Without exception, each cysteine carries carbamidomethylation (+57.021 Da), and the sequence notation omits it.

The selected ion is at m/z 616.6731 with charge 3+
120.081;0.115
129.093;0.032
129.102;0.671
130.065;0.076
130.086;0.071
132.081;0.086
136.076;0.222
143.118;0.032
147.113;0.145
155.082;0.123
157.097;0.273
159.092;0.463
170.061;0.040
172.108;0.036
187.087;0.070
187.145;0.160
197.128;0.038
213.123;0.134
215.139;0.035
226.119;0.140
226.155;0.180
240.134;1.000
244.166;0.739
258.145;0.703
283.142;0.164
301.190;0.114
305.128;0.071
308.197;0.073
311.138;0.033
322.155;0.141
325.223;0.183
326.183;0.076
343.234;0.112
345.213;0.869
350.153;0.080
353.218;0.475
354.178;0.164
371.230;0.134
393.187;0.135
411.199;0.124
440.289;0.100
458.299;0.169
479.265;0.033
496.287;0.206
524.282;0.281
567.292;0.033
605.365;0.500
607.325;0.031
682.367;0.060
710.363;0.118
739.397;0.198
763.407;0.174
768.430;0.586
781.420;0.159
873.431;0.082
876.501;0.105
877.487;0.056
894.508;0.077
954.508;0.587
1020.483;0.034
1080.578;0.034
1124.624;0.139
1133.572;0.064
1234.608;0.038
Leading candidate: GVTLPGAGAGIWYFITPK
ID confidence: confident
Modifications: none; Mass error: -0.4 ppm; Intensity explained: 82%; Backbone bonds with an ion: 12 of 17; Protein: Sodium- and chloride-dependent glycine transporter 2 (SLC6A5, Q9Y345); Taxon: Homo sapiens; Order not shown by the fragments: G1-V2, P5-A9
Identified fragments:
y1 147.113
y2 244.166
y3 345.213
y4 458.299
y5 605.365
y6 768.430
y7 954.508
y9 1124.624
y14(2+) 739.397
b2 157.097
b3 258.145
b4 371.230
b10 781.420
b11 894.508
b12 1080.578
y1-NH3 130.086
y2-H2O 226.155
y4-H2O 440.289
b3-H2O 240.134
b4-H2O 353.218
b10-H2O 763.407
b11-H2O 876.501
a2 129.102
a4 343.234
internal PG 155.082
internal TL-CO 187.145
internal TL-H2O 197.128
internal TL 215.139
internal PGA 226.119
internal PGAG 283.142
internal YF 311.138
internal WY-CO 322.155
internal WY 350.153
internal PGAGA 354.178
internal PGAGAG 411.199
F immonium 120.081
Y immonium 136.076
W immonium 159.092

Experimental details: Origin (species): Homo sapiens. The protein sample was treated with trypsin for digestion. The method of fragmentation was HCD.